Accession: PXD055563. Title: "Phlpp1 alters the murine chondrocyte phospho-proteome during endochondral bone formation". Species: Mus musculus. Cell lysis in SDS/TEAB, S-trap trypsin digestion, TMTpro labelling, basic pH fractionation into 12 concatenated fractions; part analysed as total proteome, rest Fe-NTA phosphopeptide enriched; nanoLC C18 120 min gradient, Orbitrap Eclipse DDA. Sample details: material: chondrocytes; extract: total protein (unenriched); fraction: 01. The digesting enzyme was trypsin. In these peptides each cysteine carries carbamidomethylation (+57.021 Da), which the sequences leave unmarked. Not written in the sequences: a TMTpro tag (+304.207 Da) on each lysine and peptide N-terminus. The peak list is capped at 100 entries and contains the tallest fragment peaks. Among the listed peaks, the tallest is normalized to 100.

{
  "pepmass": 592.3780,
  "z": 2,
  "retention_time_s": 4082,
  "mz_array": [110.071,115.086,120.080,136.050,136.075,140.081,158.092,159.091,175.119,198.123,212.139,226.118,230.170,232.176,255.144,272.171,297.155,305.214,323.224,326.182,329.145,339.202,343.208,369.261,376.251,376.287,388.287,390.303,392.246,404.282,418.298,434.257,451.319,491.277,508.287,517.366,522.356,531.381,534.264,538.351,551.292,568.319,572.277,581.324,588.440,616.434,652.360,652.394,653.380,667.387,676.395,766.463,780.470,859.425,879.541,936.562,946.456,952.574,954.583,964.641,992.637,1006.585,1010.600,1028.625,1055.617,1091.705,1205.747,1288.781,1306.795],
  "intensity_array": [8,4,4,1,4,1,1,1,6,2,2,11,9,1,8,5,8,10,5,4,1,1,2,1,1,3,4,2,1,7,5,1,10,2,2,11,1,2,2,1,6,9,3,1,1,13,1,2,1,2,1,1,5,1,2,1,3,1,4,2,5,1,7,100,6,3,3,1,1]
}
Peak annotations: 616.43 [b3], 517.37 [b2], 305.21 [cleaved tag], 568.32 [y5], 297.16 [int(PQA)], 255.14 [y2-NH3], 404.28 [b1], 551.29 [y5-NH3], 175.12 [y1], 272.17 [y2], 780.47 [y7], 326.18 [y3-NH3], 376.29 [a1], 667.39 [y6], 343.21 [y3], 158.09 [y1-NH3], 588.44 [a3]
Peptide: VLVPQAPR (prob. 99%)
Mods: only the fixed ones; Theoretical neutral mass: 1182.7409 Da; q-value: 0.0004; Residues the ladder does not order: P4-Q5